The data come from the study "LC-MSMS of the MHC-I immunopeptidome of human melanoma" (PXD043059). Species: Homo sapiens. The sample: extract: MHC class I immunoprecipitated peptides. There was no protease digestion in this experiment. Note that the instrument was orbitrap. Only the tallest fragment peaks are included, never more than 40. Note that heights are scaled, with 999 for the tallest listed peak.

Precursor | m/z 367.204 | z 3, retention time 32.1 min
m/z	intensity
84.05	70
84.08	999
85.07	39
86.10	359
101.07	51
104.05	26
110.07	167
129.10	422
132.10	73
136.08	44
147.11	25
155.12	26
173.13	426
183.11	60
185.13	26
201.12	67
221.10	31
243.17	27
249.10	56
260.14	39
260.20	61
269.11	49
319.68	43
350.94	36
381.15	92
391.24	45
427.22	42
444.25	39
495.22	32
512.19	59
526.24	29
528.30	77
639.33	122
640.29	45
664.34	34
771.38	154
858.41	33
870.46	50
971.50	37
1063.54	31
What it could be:
1) KTVDQHMKL | 0.99
PTMs: none | Matched intensity: 62% | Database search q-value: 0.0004 | Species: Homo sapiens | Observed mass: 1098.590 Da
Peak assignments:
84.05	70	immonium Q-NH3
84.08	999	immonium K-NH3
85.07	39	unassigned
86.10	359	immonium L/I
101.07	51	immonium Q
104.05	26	immonium M
110.07	167	immonium H
129.10	422	unassigned
132.10	73	y1
136.08	44	unassigned
147.11	25	unassigned
155.12	26	unassigned
173.13	426	unassigned
183.11	60	unassigned
185.13	26	unassigned
201.12	67	unassigned
221.10	31	unassigned
243.17	27	y2-NH3
249.10	56	unassigned
260.14	39	unassigned
260.20	61	y2
269.11	49	unassigned
319.68	43	unassigned
350.94	36	unassigned
381.15	92	int(DQH)
391.24	45	y3
427.22	42	b4-NH3
444.25	39	b4
495.22	32	unassigned
512.19	59	int(DQHM)
526.24	29	unassigned
528.30	77	y4
639.33	122	y5-NH3
640.29	45	unassigned
664.34	34	unassigned
771.38	154	y6
858.41	33	unassigned
870.46	50	y7
971.50	37	y8
1063.54	31	unassigned